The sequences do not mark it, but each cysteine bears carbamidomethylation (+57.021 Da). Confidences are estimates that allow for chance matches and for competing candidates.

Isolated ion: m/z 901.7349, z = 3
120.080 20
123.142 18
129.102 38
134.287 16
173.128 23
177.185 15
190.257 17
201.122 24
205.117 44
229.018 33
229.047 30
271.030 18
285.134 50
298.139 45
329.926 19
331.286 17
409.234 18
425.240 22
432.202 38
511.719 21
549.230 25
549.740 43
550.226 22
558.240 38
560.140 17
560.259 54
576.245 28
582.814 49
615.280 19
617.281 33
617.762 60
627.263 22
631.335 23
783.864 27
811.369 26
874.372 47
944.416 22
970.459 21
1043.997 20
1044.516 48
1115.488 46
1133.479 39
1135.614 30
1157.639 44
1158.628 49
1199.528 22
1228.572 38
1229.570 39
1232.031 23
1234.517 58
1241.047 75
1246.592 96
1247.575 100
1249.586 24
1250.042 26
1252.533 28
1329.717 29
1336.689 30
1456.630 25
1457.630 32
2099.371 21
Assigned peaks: 205.117 y2, 550.226 y5, 1457.630 y13, 285.134 b2, 432.202 b3, 560.259 b4, 617.281 b5, 874.372 b7, 1133.479 b10, 1246.592 b11, 944.416 b17++, 1199.528 b21++, 1250.042 b22++, 1115.488 b10-H2O, 558.240 b10-H2O++, 1228.572 b11-H2O, 615.280 b11-NH3++, 1241.047 b22-H2O++, 298.139 internal PEA, 120.080 imm. F, 1229.570 b11-H2O isotope
Peptide call: FHFQGPCGTTLPEALACHEN(+0.98)ETVS (low) / FHFQGPCGTTLPEALACHENETVS as its M+1 isotope (very low)
The extra dalton could be deamidation or an isotope peak.

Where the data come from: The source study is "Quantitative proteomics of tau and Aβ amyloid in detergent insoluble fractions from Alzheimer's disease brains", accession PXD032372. Species sampled: Homo sapiens. Sample details: material: frontal cortex; clinical group: Alzheimer's disease. Peptides were generated by digestion with trypsin. Peptides were fragmented with HCD and the spectra were recorded on Orbitrap Eclipse.